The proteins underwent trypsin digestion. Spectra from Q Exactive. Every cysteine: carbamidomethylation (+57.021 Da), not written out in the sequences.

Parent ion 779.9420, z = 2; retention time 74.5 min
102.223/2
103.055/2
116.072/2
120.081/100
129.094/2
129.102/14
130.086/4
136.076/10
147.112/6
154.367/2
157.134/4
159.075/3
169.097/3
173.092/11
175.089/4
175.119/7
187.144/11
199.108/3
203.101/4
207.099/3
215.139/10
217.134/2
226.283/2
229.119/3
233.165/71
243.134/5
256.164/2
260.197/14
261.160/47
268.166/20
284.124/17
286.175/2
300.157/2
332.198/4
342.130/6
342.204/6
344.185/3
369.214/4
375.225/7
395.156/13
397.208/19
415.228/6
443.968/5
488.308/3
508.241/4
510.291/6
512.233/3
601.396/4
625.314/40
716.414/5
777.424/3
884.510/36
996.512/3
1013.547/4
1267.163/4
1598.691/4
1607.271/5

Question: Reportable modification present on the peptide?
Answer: Negative.

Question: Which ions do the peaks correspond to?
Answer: 120.081 -> imm(F) | 129.102 -> y1-H2O | 130.086 -> y1-NH3 | 147.112 -> y1 | 169.097 -> int. PA | 173.092 -> int. AT | 187.144 -> int. TL-CO | 215.139 -> int. TL | 229.119 -> int. DL | 233.165 -> a2 | 243.134 -> int. LE | 260.197 -> y2 | 261.160 -> b2 | 268.166 -> int. LAT-H2O | 284.124 -> int. PAD | 286.175 -> int. LAT | 300.157 -> int. ADL | 332.198 -> b3 | 342.204 -> int. DLL | 344.185 -> int. TLE | 375.225 -> y3 | 397.208 -> int. PADL | 488.308 -> y4 | 510.291 -> int. PADLL | 601.396 -> y5 | 716.414 -> y6 | 884.510 -> y8 | 1013.547 -> y9

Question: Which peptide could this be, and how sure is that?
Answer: FLATLEPADLLDIK
Confidence: 99%

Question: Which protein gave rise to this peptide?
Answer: Uncharacterized protein (TPHV1_100090, A0A0B7GUX5, Treponema phagedenis), residues 21 to 34.